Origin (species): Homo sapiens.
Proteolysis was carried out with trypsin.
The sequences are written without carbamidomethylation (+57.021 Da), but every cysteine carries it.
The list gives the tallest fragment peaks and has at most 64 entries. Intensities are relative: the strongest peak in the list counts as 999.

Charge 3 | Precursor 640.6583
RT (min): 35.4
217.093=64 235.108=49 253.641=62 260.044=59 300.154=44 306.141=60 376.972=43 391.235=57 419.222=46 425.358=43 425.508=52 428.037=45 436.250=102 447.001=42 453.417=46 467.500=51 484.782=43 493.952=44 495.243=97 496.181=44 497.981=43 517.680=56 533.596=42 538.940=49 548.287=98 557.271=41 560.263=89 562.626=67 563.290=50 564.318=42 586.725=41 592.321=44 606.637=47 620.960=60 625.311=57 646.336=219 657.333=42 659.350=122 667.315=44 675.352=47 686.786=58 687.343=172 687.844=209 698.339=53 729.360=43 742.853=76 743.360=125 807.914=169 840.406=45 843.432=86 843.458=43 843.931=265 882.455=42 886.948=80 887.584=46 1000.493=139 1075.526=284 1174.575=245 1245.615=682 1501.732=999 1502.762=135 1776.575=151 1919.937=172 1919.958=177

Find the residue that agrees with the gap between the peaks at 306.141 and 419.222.
Observed 113.081, residue mass 113.084, matched to leucine or isoleucine (L/I).

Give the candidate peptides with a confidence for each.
{"FSALQQAVPTESTDNRR": "99%"}

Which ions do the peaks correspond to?
217.093 b2-H2O, 235.108 b2, 306.141 b3, 391.235 a4, 419.222 b4, 562.626 y15+++, 657.333 b6-H2O, 675.352 b6, 687.343 y12++, 687.844 y12++ isotope, 729.360 b7-NH3, 742.853 y13-NH3++, 743.360 y13-NH3++ isotope, 807.914 y14++, 843.432 y15++, 886.948 y16++, 1075.526 y9, 1174.575 y10, 1245.615 y11, 1501.732 y13, 1919.958 p